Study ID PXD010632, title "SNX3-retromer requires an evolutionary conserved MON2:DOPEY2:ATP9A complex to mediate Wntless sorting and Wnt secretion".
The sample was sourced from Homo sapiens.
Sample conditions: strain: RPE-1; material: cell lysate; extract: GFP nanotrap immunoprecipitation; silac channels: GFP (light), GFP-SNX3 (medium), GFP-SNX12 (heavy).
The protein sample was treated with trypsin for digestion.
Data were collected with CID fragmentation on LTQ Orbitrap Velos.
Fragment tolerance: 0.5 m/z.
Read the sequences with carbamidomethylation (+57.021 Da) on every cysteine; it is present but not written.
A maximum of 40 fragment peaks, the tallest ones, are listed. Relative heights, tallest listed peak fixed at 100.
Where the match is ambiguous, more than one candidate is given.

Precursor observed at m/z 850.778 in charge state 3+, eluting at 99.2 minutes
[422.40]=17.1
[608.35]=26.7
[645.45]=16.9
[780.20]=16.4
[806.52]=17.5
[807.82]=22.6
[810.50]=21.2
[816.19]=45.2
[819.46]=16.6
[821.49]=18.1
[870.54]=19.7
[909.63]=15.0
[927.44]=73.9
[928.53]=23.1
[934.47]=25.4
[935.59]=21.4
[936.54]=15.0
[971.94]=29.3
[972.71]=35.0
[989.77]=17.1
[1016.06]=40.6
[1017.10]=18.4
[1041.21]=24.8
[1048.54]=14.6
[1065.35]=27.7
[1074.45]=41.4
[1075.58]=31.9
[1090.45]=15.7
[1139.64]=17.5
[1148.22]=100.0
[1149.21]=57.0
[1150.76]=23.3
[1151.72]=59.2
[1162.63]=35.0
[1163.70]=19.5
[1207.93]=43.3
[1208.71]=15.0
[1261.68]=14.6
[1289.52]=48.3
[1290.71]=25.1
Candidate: K(+8)LGDVSPTQIDVSQFGSFK(+8)EDTK(+8) [very strong]
Matched intensity: 54%
Backbone bonds with an ion: 12 of 22
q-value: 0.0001
Source protein: Microtubule-associated protein 1B (MAP1B, P46821)
Location: 1496-1518
Neutral mass: 2549.312 Da
Ion assignments:
[422.40]=17.1 [none]
[608.35]=26.7 [b6]
[645.45]=16.9 [y11(2+)]
[780.20]=16.4 [none]
[806.52]=17.5 [b8]
[807.82]=22.6 [none]
[810.50]=21.2 [none]
[816.19]=45.2 [none]
[819.46]=16.6 [none]
[821.49]=18.1 [none]
[870.54]=19.7 [y7]
[909.63]=15.0 [none]
[927.44]=73.9 [y8]
[928.53]=23.1 [y8+i]
[934.47]=25.4 [b9]
[935.59]=21.4 [none]
[936.54]=15.0 [none]
[971.94]=29.3 [y17(2+)]
[972.71]=35.0 [none]
[989.77]=17.1 [none]
[1016.06]=40.6 [none]
[1017.10]=18.4 [none]
[1041.21]=24.8 [none]
[1048.54]=14.6 [none]
[1065.35]=27.7 [y19(2+)]
[1074.45]=41.4 [y9]
[1075.58]=31.9 [y9+i]
[1090.45]=15.7 [b20(2+)]
[1139.64]=17.5 [none]
[1148.22]=100.0 [b21(2+)]
[1149.21]=57.0 [none]
[1150.76]=23.3 [none]
[1151.72]=59.2 [none]
[1162.63]=35.0 [b11]
[1163.70]=19.5 [b11+i]
[1207.93]=43.3 [y22(2+)]
[1208.71]=15.0 [none]
[1261.68]=14.6 [b12]
[1289.52]=48.3 [y11]
[1290.71]=25.1 [y11+i]